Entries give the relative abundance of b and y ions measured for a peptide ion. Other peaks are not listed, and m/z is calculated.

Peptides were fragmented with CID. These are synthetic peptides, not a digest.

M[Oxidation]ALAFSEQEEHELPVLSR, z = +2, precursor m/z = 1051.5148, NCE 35
1927.911(20) [b17] 1883.950(11) [y16] 1840.879(58) [b16] 1770.866(59) [y15] 1727.795(27) [b15]
1699.829(121) [y14] 1628.726(11) [b14] 1552.760(205) [y13] 1531.673(488) [b13] 1465.728(107) [y12]
1418.589(272) [b12] 1336.686(145) [y11] 1289.547(382) [b11] 1208.627(181) [y10] 1152.488(85) [b10]
1079.584(220) [y9] 1023.445(285) [b9] 964.459(98) [b17^2] 950.542(351) [y8] 942.479(275) [y16^2]
894.403(75) [b8] 885.936(137) [y15^2] 864.401(38) [b15^2] 850.418(229) [y14^2] 813.483(392) [y7]
776.884(56) [y13^2] 766.344(43) [b7] 766.340(43) [b13^2] 733.368(116) [y12^2] 709.798(9) [b12^2]
684.440(407) [y6] 645.277(20) [b11^2] 637.301(57) [b6] 571.356(999) [y5] 550.269(50) [b5]
540.296(38) [y9^2] 474.303(41) [y4] 403.201(21) [b4] 375.235(100) [y3] 332.164(23) [b3]

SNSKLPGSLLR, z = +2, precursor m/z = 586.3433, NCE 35
1084.647(1) [y10] 997.568(24) [b10] 970.604(24) [y9] 884.484(18) [b9] 883.572(39) [y8]
771.400(5) [b8] 755.477(311) [y7] 684.367(2) [b7] 642.393(999) [y6] 627.346(12) [b6]
545.341(34) [y5] 530.293(311) [b5] 499.287(3) [b10^2] 488.319(12) [y4] 485.806(99) [y9^2]
442.745(36) [b9^2] 442.290(36) [y8^2] 417.209(64) [b4] 401.287(13) [y3] 386.203(3) [b8^2]
378.242(4) [y7^2] 321.700(4) [y6^2] 314.177(6) [b6^2] 289.114(31) [b3] 288.203(17) [y2]
273.174(3) [y5^2] 202.082(24) [b2] 175.119(15) [y1]

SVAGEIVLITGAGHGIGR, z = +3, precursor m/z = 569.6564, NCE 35
1168.657(1) [b13] 1150.669(1) [y12] 1051.601(1) [y11] 1040.599(1) [b11] 983.577(2) [b10]
938.517(2) [y10] 882.529(2) [b9] 825.433(4) [y9] 810.465(1) [y17^2] 769.445(3) [b8]
766.925(1) [b17^2] 760.931(999) [y16^2] 738.414(1) [b16^2] 725.412(151) [y15^2] 724.385(4) [y8]
696.902(27) [y14^2] 681.872(2) [b15^2] 667.363(1) [y7] 656.361(4) [b7] 653.362(1) [b14^2]
632.380(64) [y13^2] 596.326(3) [y6] 575.838(7) [y12^2] 557.293(9) [b6] 539.305(9) [y5]
526.304(22) [y11^2] 469.762(24) [y10^2] 444.209(7) [b5] 413.220(11) [y9^2] 402.246(3) [y4]
362.696(11) [y8^2] 345.224(1) [y3] 334.185(1) [y7^2] 315.166(2) [b4] 298.667(1) [y6^2]
270.156(1) [y5^2] 258.145(12) [b3] 232.140(1) [y2] 187.108(31) [b2] 175.119(1) [y1]

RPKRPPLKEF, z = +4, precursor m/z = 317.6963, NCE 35
730.413(1) [y6] 633.361(10) [y5] 556.335(17) [y9^2] 551.846(5) [b9^2] 538.357(10) [b4]
536.308(42) [y4] 507.808(124) [y8^2] 487.325(386) [b8^2] 443.761(196) [y7^2] 423.277(549) [b7^2]
423.224(549) [y3] 382.256(34) [b3] 371.226(87) [y9^3] 368.233(999) [b9^3] 366.735(74) [b6^2]
365.710(90) [y6^2] 338.875(210) [y8^3] 325.219(91) [b8^3] 318.209(16) [b5^2] 317.184(3) [y5^2]
296.176(12) [y7^3] 295.129(59) [y2] 282.520(114) [b7^3] 269.682(164) [b4^2] 268.658(9) [y4^2]
254.161(387) [b2] 244.826(88) [b6^3] 212.475(35) [b5^3] 212.116(35) [y3^2] 191.632(1) [b3^2]
180.124(8) [b4^3] 166.086(246) [y1] 127.584(16) [b2^2]

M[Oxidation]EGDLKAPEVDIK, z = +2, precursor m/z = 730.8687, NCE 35
1314.625(259) [b12] 1313.695(28) [y12] 1201.541(999) [b11] 1184.652(97) [y11] 1127.631(40) [y10]
1086.514(130) [b10] 1012.604(515) [y9] 987.445(189) [b9] 899.520(259) [y8] 771.425(631) [y7]
761.350(274) [b7] 700.388(773) [y6] 690.313(184) [b6] 657.816(107) [b12^2] 657.351(107) [y12^2]
603.335(103) [y5] 601.274(280) [b11^2] 592.830(305) [y11^2] 564.319(16) [y10^2] 562.218(165) [b5]
543.760(46) [b10^2] 506.806(39) [y9^2] 494.226(26) [b9^2] 474.292(147) [y4] 450.263(58) [y8^2]
449.134(273) [b4] 386.216(20) [y7^2] 381.179(16) [b7^2] 375.224(77) [y3] 345.660(4) [b6^2]
334.107(27) [b3] 277.085(55) [b2] 260.197(425) [y2]